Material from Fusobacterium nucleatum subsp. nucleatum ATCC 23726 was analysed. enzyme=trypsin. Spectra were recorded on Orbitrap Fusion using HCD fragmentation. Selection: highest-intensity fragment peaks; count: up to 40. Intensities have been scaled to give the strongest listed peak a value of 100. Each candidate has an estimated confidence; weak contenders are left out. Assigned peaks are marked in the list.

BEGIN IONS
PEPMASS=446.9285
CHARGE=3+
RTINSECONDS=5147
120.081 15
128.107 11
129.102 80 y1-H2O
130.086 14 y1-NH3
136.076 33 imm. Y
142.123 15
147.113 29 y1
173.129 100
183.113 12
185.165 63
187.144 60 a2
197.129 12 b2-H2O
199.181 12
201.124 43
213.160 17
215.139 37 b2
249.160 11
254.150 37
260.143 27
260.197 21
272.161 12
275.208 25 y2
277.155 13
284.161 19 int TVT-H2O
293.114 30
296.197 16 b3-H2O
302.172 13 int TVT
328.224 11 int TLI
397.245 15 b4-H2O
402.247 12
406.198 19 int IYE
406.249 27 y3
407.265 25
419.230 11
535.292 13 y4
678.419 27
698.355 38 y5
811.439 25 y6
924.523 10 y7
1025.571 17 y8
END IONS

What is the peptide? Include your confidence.
ITVTLIYEMKK - 99%

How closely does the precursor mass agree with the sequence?
The mass error is +0.6 ppm, as the calculated m/z is 446.9282.